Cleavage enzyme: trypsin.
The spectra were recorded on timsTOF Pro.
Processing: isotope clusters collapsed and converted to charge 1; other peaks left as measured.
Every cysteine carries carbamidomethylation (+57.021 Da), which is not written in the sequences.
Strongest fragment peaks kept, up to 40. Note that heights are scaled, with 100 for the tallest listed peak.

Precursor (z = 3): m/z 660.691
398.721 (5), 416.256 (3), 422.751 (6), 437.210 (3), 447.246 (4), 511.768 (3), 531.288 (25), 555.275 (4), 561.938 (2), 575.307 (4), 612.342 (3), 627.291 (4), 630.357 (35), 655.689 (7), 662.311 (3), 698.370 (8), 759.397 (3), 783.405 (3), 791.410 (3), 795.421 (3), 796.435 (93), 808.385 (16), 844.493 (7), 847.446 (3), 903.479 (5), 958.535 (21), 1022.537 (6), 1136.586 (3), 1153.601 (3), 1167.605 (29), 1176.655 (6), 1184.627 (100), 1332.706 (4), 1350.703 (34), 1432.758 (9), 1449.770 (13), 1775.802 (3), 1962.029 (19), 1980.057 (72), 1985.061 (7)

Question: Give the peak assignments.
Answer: {"1184.63": "y9", "796.44": "b7", "1980.06": "precursor", "630.36": "y5", "1350.70": "b11", "1167.61": "y9-NH3", "531.29": "y4", "958.54": "y7", "1449.77": "b12", "1432.76": "b12-NH3", "844.49": "y6", "422.75": "y6++", "1022.54": "b9", "903.48": "b15++", "398.72": "b7++", "1332.71": "b11-H2O", "447.25": "b8++", "555.28": "int. PENK(hib)", "437.21": "b4", "511.77": "b9++", "1136.59": "b10", "416.26": "y3", "612.34": "y5-H2O"}

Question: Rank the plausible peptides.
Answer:
- GIHELFVPENK(hib)VDQIR - fairly high, 90%

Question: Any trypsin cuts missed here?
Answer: The peptide contains none.

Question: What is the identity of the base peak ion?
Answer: m/z 1184.627 represents y9, namely the last 9 residues (PENKVDQIR), charge 1+.